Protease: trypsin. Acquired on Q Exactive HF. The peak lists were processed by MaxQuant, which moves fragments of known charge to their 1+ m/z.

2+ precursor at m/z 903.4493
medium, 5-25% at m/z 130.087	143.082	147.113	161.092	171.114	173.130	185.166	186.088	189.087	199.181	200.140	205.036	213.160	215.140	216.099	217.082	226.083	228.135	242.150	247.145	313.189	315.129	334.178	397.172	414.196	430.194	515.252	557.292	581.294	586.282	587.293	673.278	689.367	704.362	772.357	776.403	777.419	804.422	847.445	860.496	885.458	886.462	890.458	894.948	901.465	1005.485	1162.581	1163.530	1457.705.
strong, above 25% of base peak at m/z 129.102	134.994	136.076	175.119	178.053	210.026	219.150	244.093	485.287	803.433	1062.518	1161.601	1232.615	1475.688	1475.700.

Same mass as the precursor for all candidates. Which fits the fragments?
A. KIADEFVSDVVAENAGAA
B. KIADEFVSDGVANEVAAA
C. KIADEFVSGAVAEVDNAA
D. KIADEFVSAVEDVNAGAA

B = KIADEFVSDGVANEVAAA. Matches among the b and y ions: 6 for A, 10 for B, 5 for C and 5 for D.

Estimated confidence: near certain
Peak assignments:
y2	161.092
b5	557.292
b6	704.362
b7	803.433
b8	890.458
b9	1005.485
b10	1062.518
b11(2+)	581.294
b12	1232.615
b14	1475.700
y2-H2O	143.082
y4-H2O	313.189
y15-H2O	1475.688
b14-H2O	1457.705
precursor-NH3(2+)	894.948
int(GVA)	228.135
int(VAA)	242.150
int(ANE)	315.129
int(FVS)	334.178
int(VANE)	414.196